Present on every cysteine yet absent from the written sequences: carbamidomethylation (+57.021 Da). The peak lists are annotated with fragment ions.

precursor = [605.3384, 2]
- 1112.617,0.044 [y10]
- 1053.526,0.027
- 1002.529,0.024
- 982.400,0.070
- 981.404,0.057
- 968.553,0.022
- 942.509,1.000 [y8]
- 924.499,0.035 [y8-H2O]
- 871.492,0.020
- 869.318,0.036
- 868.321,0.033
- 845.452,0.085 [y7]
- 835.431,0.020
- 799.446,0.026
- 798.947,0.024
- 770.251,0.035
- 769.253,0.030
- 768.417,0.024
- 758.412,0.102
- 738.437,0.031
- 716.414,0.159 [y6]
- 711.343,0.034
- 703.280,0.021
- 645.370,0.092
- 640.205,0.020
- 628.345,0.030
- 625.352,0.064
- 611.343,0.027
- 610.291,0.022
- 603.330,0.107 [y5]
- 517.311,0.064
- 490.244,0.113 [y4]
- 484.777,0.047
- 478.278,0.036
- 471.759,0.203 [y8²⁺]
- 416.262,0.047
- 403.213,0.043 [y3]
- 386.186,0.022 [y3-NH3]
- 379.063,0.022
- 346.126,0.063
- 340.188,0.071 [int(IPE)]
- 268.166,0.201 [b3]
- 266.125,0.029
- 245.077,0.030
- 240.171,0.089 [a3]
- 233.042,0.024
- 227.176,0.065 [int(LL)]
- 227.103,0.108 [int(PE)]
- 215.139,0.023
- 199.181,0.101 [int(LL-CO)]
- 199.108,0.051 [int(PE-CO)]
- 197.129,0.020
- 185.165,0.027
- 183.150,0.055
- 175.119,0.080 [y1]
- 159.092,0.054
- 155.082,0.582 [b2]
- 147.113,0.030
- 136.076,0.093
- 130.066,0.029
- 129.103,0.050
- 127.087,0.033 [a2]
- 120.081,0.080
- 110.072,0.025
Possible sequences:
1. PGIPELLSPMR (confidence 99%)
Formula: C54H92N14O15S
Monoisotopic mass: 1208.6587 Da
Precursor mass error: +2.9 ppm
Matched intensity: 65%
Backbone bonds with an ion: 9 of 10
Protein's organism: Homo sapiens
Precursor neutral mass: 1208.662 Da
Order not shown by the fragments: P9-M10

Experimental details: The sample was obtained from Homo sapiens. Precursor fragmentation: HCD.